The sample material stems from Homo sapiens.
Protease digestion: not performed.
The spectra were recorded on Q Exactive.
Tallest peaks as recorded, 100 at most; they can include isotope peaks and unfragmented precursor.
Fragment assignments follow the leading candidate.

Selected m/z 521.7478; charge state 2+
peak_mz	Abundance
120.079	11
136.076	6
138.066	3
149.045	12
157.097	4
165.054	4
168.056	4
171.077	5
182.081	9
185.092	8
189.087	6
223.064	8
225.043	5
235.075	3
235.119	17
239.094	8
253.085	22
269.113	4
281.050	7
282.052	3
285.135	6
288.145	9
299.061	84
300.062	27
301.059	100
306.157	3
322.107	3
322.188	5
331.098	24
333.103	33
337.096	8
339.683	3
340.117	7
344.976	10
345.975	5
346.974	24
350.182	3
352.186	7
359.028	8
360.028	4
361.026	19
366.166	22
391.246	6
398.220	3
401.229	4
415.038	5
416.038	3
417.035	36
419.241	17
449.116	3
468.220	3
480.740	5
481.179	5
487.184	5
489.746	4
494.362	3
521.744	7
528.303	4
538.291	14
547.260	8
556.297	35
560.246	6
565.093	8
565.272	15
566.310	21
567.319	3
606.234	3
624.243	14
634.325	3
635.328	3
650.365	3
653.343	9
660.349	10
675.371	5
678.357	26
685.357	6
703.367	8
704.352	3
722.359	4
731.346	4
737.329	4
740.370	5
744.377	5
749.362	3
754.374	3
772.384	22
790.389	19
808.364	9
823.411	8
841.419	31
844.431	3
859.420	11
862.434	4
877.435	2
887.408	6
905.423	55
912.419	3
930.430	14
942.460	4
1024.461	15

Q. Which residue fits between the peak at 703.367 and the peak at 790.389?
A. The observed gap, 87.022, agrees with the residue mass of serine (S), 87.032.

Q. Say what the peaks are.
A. y8 at 905.423, b5 at 556.297, y8-CH4SO at 841.419, y2 at 253.085, b7-H2O at 772.384, internal PAIHF at 566.310, b7 at 790.389, b2 at 235.119, b4 at 419.241, b5-H2O at 538.291, y5 at 624.243, b8-H2O at 859.420, immonium F at 120.079, b3-H2O at 288.145, y7 at 808.364, internal PAIHFS at 653.343, b6 at 703.367, b6 2+ at 352.186, y3 at 340.117, parent 2+ at 521.744, a4 at 391.246, y8-H2O at 887.408, y2-CH4SO at 189.087, y5-CH4SO at 560.246, b6-H2O at 685.357, y4 at 487.184, internal AIH at 322.188, a6 at 675.371, y6 at 737.329, a5 at 528.303, b4-H2O at 401.229, parent-CH4SO 2+ at 489.746, y2-H2O at 235.075, y5-H2O at 606.234, internal IHF at 398.220, b3 at 306.157, y3-H2O at 322.107, b8 at 877.435

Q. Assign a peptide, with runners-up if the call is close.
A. HPAIHFSSM[Oxidation] (0.99)

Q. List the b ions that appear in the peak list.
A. b2, b3, b4, b5, b6, b7 and b8.